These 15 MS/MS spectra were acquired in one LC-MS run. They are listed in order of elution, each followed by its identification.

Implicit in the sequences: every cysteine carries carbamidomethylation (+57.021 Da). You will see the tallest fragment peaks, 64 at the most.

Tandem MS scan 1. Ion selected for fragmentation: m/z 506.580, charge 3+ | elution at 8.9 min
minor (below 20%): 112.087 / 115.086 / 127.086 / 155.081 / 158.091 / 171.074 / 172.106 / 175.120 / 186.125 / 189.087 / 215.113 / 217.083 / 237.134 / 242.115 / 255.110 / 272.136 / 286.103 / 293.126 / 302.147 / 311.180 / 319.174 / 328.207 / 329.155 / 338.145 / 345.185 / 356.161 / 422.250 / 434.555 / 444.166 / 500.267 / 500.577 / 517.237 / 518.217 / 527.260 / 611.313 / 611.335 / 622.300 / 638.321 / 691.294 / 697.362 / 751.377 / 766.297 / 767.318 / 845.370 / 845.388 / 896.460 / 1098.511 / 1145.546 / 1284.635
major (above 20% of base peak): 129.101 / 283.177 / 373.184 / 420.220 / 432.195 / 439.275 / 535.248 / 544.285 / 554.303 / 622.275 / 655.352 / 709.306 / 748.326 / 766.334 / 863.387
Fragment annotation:
- 175.120: y1
- 319.174: y3
- 420.220: y4
- 535.248: y5
- 622.275: y6
- 709.306: y7
- 766.334: y8
- 863.387: y9
- 432.195: y9++
- 1145.546: y12
- 434.555: y13+++
- 217.083: b2
- 373.184: b3
- 527.260: b5
- 655.352: b6
- 896.460: b9
- 1098.511: b11
- 158.091: y1-NH3
- 215.113: y2-NH3
- 302.147: y3-NH3
- 517.237: y5-H2O
- 518.217: y5-NH3
- 691.294: y7-H2O
- 748.326: y8-H2O
- 845.370: y9-H2O
- 1284.635: y13-NH3
- 356.161: b3-NH3
- 638.321: b6-NH3
- 189.087: a2
- 345.185: a3
- 500.577: parent-H2O+++
- 127.086: internal-PG-CO
- 155.081: internal-PG
- 186.125: internal-GK
- 242.115: internal-PGS
- 272.136: internal-DR
- 283.177: internal-PGK
- 439.275: internal-RPGK
- 112.087: immonium R-NH3
Possible peptides:
1. TDRPGKPGSSDTSGR	99%
Precursor neutral mass: 1516.718 Da

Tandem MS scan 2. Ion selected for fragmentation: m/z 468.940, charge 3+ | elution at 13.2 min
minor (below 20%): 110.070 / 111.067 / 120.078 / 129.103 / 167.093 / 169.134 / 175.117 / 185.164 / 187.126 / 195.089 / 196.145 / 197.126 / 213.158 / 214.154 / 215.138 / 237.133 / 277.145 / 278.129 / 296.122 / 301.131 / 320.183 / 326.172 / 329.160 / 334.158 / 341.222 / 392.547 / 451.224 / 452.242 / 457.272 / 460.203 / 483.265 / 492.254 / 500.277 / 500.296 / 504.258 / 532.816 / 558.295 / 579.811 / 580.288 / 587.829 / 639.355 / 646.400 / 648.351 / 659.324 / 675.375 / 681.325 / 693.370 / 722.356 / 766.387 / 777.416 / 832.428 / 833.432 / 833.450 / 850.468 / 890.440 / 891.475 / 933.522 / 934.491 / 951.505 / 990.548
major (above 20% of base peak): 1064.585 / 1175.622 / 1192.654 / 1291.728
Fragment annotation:
- 175.117: y1
- 500.277: y4
- 850.468: y7
- 951.505: y8
- 1064.585: y9
- 1192.654: y10
- 1291.728: y11
- 213.158: b2
- 341.222: b3
- 483.265: y4-NH3
- 639.355: y5-NH3
- 320.183: y5-NH3++
- 833.432: y7-NH3
- 934.491: y8-NH3
- 1175.622: y10-NH3
- 587.829: y10-H2O++
- 185.164: a2
- 197.126: internal-PV
- 215.138: internal-LT
- 110.070: immonium H
Possible peptides:
1. LVQLTGHRPVER	99%
Precursor neutral mass: 1403.798 Da

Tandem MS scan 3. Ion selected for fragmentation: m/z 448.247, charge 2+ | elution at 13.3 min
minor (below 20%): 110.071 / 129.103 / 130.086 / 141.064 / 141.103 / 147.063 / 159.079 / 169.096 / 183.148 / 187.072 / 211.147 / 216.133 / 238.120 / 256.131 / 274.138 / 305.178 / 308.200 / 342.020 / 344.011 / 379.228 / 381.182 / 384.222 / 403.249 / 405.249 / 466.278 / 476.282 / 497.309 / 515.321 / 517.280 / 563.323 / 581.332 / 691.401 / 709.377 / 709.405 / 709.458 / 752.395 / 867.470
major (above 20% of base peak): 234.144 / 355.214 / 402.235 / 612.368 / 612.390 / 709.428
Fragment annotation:
- 234.144: y2
- 305.178: y3
- 402.235: y4
- 515.321: y5
- 612.368: y6
- 709.428: y7
- 355.214: y7++
- 187.072: b2
- 381.182: b4
- 129.103: y1-H2O
- 130.086: y1-NH3
- 216.133: y2-H2O
- 384.222: y4-H2O
- 497.309: y5-H2O
- 691.401: y7-H2O
- 159.079: a2
- 256.131: a3
- 141.103: internal-AP-CO
- 169.096: internal-AP
- 405.249: internal-PPLP
- 563.323: internal-PPLPAS
Possible peptides:
1. DAPPLPASK	99%
Precursor neutral mass: 894.479 Da

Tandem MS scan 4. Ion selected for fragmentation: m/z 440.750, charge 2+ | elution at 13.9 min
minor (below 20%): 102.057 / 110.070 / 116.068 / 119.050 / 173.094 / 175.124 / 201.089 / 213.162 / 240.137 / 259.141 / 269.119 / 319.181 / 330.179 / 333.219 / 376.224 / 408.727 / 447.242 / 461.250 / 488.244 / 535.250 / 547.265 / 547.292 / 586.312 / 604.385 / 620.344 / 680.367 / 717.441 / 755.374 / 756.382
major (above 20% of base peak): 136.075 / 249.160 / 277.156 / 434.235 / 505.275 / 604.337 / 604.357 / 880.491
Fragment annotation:
- 434.235: y4
- 505.275: y5
- 604.337: y6
- 277.156: b2
- 376.224: b3
- 330.179: y3-NH3
- 488.244: y5-NH3
- 259.141: b2-H2O
- 249.160: a2
- 880.491: parent
- 173.094: internal-AT
- 213.162: internal-LV
- 136.075: immonium Y
Possible peptides:
1. YLVASATR	90%
Precursor neutral mass: 879.485 Da

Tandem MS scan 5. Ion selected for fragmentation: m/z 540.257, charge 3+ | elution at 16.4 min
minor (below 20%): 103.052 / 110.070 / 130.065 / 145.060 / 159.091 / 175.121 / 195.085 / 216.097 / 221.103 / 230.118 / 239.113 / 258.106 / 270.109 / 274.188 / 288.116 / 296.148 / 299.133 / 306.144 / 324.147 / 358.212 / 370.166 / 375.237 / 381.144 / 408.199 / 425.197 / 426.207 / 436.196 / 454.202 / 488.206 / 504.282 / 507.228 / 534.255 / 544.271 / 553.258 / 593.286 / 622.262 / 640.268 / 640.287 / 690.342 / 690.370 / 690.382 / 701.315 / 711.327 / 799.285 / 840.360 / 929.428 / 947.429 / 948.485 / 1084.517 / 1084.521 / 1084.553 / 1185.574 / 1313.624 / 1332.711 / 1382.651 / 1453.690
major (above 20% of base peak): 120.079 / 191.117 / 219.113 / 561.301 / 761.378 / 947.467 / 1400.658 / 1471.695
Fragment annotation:
- 175.121: y1
- 274.188: y2
- 375.237: y3
- 504.282: y4
- 561.301: y5
- 690.342: y6
- 761.378: y7
- 947.467: y8
- 1084.517: y9
- 1185.574: y10
- 593.286: y10++
- 1313.624: y12
- 1400.658: y13
- 1471.695: y14
- 219.113: b2
- 306.144: b3
- 929.428: b9
- 358.212: y3-NH3
- 544.271: y5-NH3
- 1382.651: y13-H2O
- 1453.690: y14-H2O
- 191.117: a2
- 534.255: parent-H2O+++
- 145.060: internal-SG
- 216.097: internal-ASG
- 221.103: internal-TH-H2O
- 239.113: internal-TH
- 258.106: internal-AEG
- 324.147: internal-HW
- 425.197: internal-THW
- 110.070: immonium H
- 120.079: immonium F
- 159.091: immonium W
Possible peptides:
1. FASGATHWAEGETVR	99%
Precursor neutral mass: 1617.749 Da

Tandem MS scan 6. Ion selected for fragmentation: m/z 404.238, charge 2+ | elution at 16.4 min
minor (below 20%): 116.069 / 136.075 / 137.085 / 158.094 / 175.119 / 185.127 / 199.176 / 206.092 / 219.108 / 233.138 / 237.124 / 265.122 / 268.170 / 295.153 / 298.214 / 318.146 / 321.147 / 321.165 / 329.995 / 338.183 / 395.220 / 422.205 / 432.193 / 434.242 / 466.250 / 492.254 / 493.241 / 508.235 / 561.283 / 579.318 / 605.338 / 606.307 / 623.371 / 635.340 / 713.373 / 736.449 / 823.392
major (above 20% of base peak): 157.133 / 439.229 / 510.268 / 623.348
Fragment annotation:
- 175.119: y1
- 338.183: y2
- 439.229: y3
- 510.268: y4
- 623.348: y5
- 185.127: b2
- 298.214: b3
- 158.094: y1-NH3
- 422.205: y3-NH3
- 492.254: y4-H2O
- 493.241: y4-NH3
- 605.338: y5-H2O
- 157.133: a2
- 136.075: immonium Y
Possible peptides:
1. ALLATYR	99%
Precursor neutral mass: 806.461 Da

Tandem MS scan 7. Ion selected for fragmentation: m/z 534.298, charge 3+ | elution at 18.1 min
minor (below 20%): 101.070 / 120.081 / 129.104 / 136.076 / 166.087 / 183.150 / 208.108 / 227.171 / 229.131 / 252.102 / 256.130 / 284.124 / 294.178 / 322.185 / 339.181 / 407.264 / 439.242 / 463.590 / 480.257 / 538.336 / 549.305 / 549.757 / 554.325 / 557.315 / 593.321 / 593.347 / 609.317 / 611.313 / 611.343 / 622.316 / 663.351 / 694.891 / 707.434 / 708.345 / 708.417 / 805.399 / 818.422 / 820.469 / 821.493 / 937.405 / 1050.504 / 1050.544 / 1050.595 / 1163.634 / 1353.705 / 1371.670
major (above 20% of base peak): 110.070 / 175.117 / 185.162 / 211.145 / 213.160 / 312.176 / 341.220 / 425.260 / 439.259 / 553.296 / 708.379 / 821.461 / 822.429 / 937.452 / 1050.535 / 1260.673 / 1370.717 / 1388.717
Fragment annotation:
- 175.117: y1
- 312.176: y2
- 425.260: y3
- 708.379: y6
- 822.429: y7
- 937.452: y8
- 1050.535: y9
- 1163.634: y10
- 1260.673: y11
- 1388.717: y12
- 213.160: b2
- 341.220: b3
- 593.321: y5-H2O
- 805.399: y7-NH3
- 622.316: y11-NH3++
- 1370.717: y12-H2O
- 185.162: a2
- 183.150: internal-PL-CO
- 211.145: internal-PL
- 284.124: internal-PGE
- 439.259: internal-PLLD
- 553.296: internal-PLLDN
- 101.070: immonium Q
- 110.070: immonium H
Possible peptides:
1. IVQPLLDNPGEIHR	99%
Precursor neutral mass: 1599.872 Da

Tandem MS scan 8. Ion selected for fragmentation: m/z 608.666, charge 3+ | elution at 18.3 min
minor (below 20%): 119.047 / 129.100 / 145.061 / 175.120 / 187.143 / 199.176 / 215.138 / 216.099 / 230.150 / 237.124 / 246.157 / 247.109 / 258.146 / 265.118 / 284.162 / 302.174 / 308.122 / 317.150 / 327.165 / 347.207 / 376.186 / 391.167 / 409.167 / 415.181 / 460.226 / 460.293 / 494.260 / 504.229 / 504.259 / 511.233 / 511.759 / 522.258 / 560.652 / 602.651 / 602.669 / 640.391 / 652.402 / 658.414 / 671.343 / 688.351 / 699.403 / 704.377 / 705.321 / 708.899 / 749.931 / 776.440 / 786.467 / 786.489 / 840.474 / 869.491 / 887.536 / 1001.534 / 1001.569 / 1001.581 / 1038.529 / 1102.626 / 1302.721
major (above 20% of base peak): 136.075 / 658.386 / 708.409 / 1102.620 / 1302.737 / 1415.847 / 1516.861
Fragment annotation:
- 175.120: y1
- 246.157: y2
- 347.207: y3
- 460.293: y4
- 658.386: y6
- 786.489: y7
- 887.536: y8
- 1001.569: y9
- 1102.620: y10
- 1302.737: y12
- 1415.847: y13
- 708.409: y13++
- 1516.861: y14
- 840.474: y15++
- 560.652: y15+++
- 145.061: b2
- 308.122: b3
- 409.167: b4
- 522.258: b5
- 1038.529: b10
- 699.403: y13-H2O++
- 749.931: y14-H2O++
- 391.167: b4-H2O
- 494.260: a5
- 602.669: parent-H2O+++
- 187.143: internal-TL-CO
- 215.138: internal-TL
- 216.099: internal-TN
- 230.150: internal-TK
- 237.124: internal-YT-CO
- 247.109: internal-YT-H2O
- 265.118: internal-YT
- 284.162: internal-TLS-H2O
- 302.174: internal-TLS
- 136.075: immonium Y
Possible peptides:
1. SGYTLSLTNTKPTITAR	99%
Precursor neutral mass: 1822.976 Da

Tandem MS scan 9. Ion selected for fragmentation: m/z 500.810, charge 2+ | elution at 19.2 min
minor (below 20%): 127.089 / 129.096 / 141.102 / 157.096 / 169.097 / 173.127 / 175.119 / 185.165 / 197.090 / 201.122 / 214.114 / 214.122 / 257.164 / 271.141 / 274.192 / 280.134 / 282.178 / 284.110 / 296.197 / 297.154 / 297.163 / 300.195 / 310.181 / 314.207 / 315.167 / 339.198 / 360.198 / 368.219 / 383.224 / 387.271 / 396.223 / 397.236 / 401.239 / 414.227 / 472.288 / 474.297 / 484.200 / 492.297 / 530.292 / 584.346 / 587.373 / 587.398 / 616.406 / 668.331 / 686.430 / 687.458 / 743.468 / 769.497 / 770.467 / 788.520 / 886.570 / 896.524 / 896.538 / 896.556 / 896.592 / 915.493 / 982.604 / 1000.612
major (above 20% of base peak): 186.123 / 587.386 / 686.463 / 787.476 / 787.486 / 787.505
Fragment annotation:
- 175.119: y1
- 274.192: y2
- 387.271: y3
- 474.297: y4
- 587.386: y5
- 686.463: y6
- 787.505: y7
- 886.570: y8
- 214.122: b2
- 315.167: b3
- 414.227: b4
- 257.164: y2-NH3
- 769.497: y7-H2O
- 770.467: y7-NH3
- 197.090: b2-NH3
- 297.154: b3-H2O
- 396.223: b4-H2O
- 186.123: a2
- 492.297: parent-NH3++
- 1000.612: parent
- 173.127: internal-VT-CO
- 201.122: internal-VT
- 296.197: internal-TVI-H2O
- 314.207: internal-TVI
- 401.239: internal-TVIS
Possible peptides:
1. NVTVISIVR	99%
Precursor neutral mass: 999.605 Da

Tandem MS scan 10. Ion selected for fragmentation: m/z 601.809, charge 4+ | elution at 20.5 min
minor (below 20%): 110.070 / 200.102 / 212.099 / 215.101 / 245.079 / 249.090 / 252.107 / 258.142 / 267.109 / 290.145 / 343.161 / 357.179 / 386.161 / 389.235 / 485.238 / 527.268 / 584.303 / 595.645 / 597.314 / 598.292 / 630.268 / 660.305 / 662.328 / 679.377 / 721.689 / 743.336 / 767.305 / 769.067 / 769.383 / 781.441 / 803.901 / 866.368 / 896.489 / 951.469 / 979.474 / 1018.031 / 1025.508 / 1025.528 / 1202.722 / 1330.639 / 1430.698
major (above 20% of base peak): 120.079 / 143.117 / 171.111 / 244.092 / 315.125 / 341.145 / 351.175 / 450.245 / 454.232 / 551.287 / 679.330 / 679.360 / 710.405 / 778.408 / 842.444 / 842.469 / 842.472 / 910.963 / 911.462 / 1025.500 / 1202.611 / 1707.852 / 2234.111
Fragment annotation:
- 389.235: y3
- 842.469: y7
- 803.901: y13++
- 1707.852: y14
- 910.963: y15++
- 721.689: y19+++
- 2234.111: y20
- 769.067: y21+++
- 171.111: b2
- 485.238: b6
- 584.303: b7
- 258.142: y2-H2O
- 679.377: b8-H2O
- 143.117: a2
- 597.314: parent-H2O++++
- 1202.611: parent++
- 200.102: internal-AAG
- 244.092: internal-GAD
- 341.145: internal-PNE
- 343.161: internal-GADV
- 357.179: internal-NEL
- 454.232: internal-PNEL
- 110.070: immonium H
- 120.079: immonium F
- 911.462: y15++ iso1
Possible peptides:
1. VAAGADVLTFDHEHVPNELLEK	90%
Precursor neutral mass: 2403.207 Da

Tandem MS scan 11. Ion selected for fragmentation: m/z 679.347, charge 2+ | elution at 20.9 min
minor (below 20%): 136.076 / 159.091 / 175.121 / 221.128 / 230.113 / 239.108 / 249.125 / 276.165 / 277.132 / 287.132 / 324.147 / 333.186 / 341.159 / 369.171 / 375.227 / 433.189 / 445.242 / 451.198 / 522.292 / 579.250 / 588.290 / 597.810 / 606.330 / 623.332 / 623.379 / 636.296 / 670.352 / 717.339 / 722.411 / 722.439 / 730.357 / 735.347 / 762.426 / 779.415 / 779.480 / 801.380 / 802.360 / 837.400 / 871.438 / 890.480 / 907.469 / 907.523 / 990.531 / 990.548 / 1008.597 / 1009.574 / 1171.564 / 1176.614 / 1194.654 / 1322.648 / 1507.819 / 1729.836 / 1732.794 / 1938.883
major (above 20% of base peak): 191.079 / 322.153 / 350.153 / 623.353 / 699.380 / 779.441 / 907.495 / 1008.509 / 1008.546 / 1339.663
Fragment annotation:
- 175.121: y1
- 276.165: y2
- 623.353: y5
- 722.411: y6
- 779.441: y7
- 907.495: y8
- 1008.546: y9
- 597.810: y10++
- 350.153: b2
- 451.198: b3
- 579.250: b4
- 735.347: b6
- 606.330: y5-NH3
- 762.426: y7-NH3
- 890.480: y8-NH3
- 445.242: y8-H2O++
- 990.531: y9-H2O
- 1176.614: y10-H2O
- 433.189: b3-H2O
- 717.339: b6-H2O
- 322.153: a2
- 670.352: parent-H2O++
- 221.128: internal-TF-CO
- 230.113: internal-TQ
- 249.125: internal-TF
- 136.076: immonium Y
- 159.091: immonium W
Possible peptides:
1. YWTQGVTFVTR	99%
Precursor neutral mass: 1356.679 Da

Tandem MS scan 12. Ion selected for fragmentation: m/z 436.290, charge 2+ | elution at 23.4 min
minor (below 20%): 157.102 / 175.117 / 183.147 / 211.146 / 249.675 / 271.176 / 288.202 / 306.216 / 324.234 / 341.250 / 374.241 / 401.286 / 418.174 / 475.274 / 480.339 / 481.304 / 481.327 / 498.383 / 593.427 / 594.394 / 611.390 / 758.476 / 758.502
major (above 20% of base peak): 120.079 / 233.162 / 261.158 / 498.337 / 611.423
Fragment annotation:
- 175.117: y1
- 288.202: y2
- 401.286: y3
- 498.337: y4
- 249.675: y4++
- 611.423: y5
- 306.216: y5++
- 758.502: y6
- 261.158: b2
- 374.241: b3
- 271.176: y2-NH3
- 481.304: y4-NH3
- 594.394: y5-NH3
- 233.162: a2
- 120.079: immonium F
Possible peptides:
1. IFIPILR	99%
Precursor neutral mass: 870.565 Da

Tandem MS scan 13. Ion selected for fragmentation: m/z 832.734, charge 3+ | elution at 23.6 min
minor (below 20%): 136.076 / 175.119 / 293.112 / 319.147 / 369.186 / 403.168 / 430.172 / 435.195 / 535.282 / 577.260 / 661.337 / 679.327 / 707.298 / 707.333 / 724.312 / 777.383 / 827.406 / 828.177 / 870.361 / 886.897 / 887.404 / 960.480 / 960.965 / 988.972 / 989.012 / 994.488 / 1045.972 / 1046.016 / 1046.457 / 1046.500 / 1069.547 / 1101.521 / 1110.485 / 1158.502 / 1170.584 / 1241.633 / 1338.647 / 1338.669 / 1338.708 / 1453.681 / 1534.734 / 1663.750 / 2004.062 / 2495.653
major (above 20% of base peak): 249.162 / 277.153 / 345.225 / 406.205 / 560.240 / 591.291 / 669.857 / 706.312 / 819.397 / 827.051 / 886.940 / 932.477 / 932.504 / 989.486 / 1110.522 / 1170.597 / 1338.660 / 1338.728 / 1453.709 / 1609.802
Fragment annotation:
- 175.119: y1
- 345.225: y3
- 591.291: y5
- 706.312: y6
- 819.397: y7
- 932.477: y8
- 1069.547: y9
- 535.282: y9++
- 1170.597: y10
- 1241.633: y11
- 1338.669: y12
- 669.857: y12++
- 1453.709: y13
- 1609.802: y15
- 886.940: y16++
- 960.480: y17++
- 988.972: y18++
- 1046.016: y19++
- 1110.522: y20++
- 277.153: b2
- 406.205: b3
- 577.260: b5
- 887.404: b7
- 1158.502: b10
- 661.337: y12-NH3++
- 1101.521: y20-H2O++
- 560.240: b5-NH3
- 707.298: b6-NH3
- 870.361: b7-NH3
- 249.162: a2
- 827.051: parent-NH3+++
- 293.112: internal-YE
- 136.076: immonium Y
Possible peptides:
1. LYENGFYGVDPATHLIDMDAVR	99%
Precursor neutral mass: 2495.180 Da

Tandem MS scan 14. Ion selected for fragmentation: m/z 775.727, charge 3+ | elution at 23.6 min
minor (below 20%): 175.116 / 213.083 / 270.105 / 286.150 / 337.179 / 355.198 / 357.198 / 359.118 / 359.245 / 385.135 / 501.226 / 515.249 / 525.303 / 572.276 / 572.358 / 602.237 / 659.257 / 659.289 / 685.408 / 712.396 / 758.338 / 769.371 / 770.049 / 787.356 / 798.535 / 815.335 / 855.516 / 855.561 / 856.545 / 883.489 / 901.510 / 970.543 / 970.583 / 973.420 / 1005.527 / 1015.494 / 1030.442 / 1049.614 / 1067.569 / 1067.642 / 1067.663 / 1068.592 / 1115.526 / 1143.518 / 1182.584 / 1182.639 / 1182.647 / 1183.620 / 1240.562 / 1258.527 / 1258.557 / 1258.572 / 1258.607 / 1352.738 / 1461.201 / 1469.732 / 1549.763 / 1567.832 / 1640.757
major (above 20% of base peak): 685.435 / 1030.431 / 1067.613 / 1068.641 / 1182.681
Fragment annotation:
- 175.116: y1
- 359.245: y3
- 572.358: y5
- 685.435: y6
- 798.535: y7
- 970.583: y9
- 1067.613: y10
- 1182.647: y11
- 1352.738: y13
- 712.396: y14++
- 1567.832: y16
- 359.118: b3
- 602.237: b5
- 659.257: b6
- 758.338: b7
- 973.420: b10
- 1030.442: b11
- 1143.518: b12
- 572.276: b12++
- 1258.557: b13
- 1640.757: b17
- 1049.614: y10-H2O
- 525.303: y10-H2O++
- 1240.562: b13-H2O
- 1115.526: a12
- 770.049: parent-NH3+++
- 385.135: internal-DPDG
Possible peptides:
1. DQDKDGVGSAGIDPDGILNVALR	99%
Precursor neutral mass: 2324.159 Da

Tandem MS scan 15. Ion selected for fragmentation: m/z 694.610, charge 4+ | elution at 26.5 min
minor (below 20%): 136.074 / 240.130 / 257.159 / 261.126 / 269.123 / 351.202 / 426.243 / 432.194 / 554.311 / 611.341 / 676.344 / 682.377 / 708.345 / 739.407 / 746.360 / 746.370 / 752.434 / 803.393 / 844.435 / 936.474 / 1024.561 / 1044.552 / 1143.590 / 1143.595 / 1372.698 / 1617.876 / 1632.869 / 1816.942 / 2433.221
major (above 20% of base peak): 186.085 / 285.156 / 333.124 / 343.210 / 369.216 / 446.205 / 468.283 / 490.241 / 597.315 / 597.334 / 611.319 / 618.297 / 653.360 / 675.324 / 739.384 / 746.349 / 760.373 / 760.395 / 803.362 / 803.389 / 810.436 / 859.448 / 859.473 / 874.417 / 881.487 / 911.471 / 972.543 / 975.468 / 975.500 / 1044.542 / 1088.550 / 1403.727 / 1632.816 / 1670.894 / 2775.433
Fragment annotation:
- 343.210: y3
- 490.241: y4
- 618.297: y5
- 675.324: y6
- 746.360: y7
- 803.389: y8
- 874.417: y9
- 975.468: y10
- 1088.550: y11
- 1372.698: y14
- 760.373: y15++
- 1632.816: y16
- 186.085: b2
- 285.156: b3
- 653.360: b7
- 752.434: b8
- 881.487: b9
- 1044.542: b10
- 1143.595: b11
- 1403.727: b13
- 2433.221: b24
- 426.243: y4-CH4SO
- 739.384: y8-CH4SO
- 911.471: y10-CH4SO
- 257.159: a3
- 2775.433: parent
- 261.126: internal-IM[+15.9949]
- 333.124: internal-M[+15.9949]GQ
- 369.216: internal-PASL
- 432.194: internal-M[+15.9949]GQV
- 446.205: internal-IM[+15.9949]GQ
- 468.283: internal-PASLV
- 136.074: immonium Y
Possible peptides:
1. ANVPASLVEYVIM[+15.9949]GQVLTAGAGQM[+15.9949]PAR	99%
Precursor neutral mass: 2774.411 Da

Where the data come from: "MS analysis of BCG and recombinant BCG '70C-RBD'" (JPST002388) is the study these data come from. The study checks expression of a recombinant fusion protein (MPB70 C-terminal region with the SARS-CoV-2 spike receptor-binding domain) in Mycobacterium bovis BCG. Culture filtrate and cell lysate of parental BCG and recombinant BCG 70C-RBD were separated by SDS-PAGE, and bands near 40 and 60 kDa were analysed by LC-MS/MS. Recorded for this sample: organism: Mycobacterium bovis BCG; medium: Sauton medium; extract: SDS-PAGE gel band, in-gel trypsin digest. The digestion used trypsin. The instrument was TripleTOF 5600.